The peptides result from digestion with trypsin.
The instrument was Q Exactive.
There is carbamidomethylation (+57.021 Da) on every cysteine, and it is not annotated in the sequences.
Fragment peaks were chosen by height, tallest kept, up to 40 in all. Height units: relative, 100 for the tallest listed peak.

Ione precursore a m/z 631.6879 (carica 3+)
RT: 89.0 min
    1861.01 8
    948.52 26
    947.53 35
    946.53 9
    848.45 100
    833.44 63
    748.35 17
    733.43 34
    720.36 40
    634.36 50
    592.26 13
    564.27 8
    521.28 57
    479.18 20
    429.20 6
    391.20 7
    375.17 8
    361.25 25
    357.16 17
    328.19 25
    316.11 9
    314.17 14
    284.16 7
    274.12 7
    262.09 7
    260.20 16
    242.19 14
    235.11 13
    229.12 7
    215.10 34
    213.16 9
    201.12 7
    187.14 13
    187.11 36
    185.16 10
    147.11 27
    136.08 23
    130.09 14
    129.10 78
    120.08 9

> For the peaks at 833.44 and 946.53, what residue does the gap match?
That is a gap of 113.09, so it matches leucine or isoleucine (L/I) (residue mass 113.08).

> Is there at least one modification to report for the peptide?
No, nothing to report.

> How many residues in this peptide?
Length: 16 residues.

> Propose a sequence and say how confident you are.
IKYAEDLIVDVLCTIK [99%]

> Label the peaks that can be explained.
147.11 → y1
260.20 → y2
361.25 → y3
521.28 → y4
634.36 → y5
733.43 → y6
848.45 → y7
947.53 → y8
242.19 → b2
720.36 → b6
833.44 → b7
946.53 → b8
129.10 → y1-H2O
130.09 → y1-NH3
185.16 → int IV-CO
187.11 → int VD-CO
201.12 → int DL-CO
213.16 → int IV
215.10 → int VD
229.12 → int DL
235.11 → int YA
262.09 → int CT
274.12 → int LC
314.17 → int VDV
316.11 → int AED
328.19 → int IVD
357.16 → int LCT-H2O
375.17 → int LCT
429.20 → int AEDL
479.18 → int YAED
136.08 → immonium Y

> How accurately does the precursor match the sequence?
Error +4.7 ppm vs. calculated m/z 631.6849.